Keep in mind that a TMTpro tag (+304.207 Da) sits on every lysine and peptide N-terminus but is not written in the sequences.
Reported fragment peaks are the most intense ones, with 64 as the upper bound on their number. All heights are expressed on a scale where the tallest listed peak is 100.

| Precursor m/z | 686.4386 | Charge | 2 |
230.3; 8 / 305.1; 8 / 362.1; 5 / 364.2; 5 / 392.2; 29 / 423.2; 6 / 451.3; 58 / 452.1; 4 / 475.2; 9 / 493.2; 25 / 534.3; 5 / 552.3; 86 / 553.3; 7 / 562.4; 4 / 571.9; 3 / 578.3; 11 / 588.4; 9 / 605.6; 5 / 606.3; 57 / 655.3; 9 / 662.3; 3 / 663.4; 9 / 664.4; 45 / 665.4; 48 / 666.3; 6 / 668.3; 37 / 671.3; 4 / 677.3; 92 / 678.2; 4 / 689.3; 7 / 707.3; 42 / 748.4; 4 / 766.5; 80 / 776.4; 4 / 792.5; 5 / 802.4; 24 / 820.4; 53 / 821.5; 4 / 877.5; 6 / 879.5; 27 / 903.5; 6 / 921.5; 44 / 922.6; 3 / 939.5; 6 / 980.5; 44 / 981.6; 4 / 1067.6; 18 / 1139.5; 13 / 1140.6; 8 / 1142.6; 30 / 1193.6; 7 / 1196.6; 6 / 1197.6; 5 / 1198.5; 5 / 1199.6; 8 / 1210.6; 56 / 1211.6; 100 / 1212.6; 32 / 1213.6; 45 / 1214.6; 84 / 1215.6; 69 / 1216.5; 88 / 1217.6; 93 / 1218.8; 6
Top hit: STLTLTK, confident
Calculated monoisotopic mass: 1370.8630 Da; Cleavage: one end was not made by the enzyme
Peaks accounted for:
364.2  a1
392.2  b1
451.3  y1
452.1  y1 iso1
475.2  b2-H2O
493.2  b2
534.3  y2-H2O
552.3  y2
553.3  y2 iso1
578.3  a3
588.4  b3-H2O
606.3  b3
665.4  y3
666.3  y3 iso1
677.3  prec-H2O++
689.3  b4-H2O
707.3  b4
748.4  y4-H2O
766.5  y4
792.5  a5
802.4  b5-H2O
820.4  b5
821.5  b5 iso1
879.5  y5
903.5  b6-H2O
921.5  b6
922.6  b6 iso1
980.5  y6
981.6  y6 iso1

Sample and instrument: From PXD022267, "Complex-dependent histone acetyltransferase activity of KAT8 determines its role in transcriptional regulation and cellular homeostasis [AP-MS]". The analysed material came from Homo sapiens. Anti-FLAG M2 immunoprecipitation from THP-1 lysates, on-bead LysC/trypsin digestion, TMTpro 16-plex labelling, high-pH reversed-phase fractionation into superfractions; nanoAcquity UPLC, 50 cm EasySpray column, Orbitrap Fusion Lumos SPS-MS3. The sample: strain: THP-1; material: cells, anti-FLAG immunoprecipitate; treatment: anti-FLAG pull-down; mixed bait: parental, FLAG-KANSL2, FLAG-KANSL3, FLAG-KAT8. Cleaved with trypsin. Which instrument and fragmentation? Orbitrap Fusion Lumos and CID. MS2 resolution: low (0.5 m/z tolerance).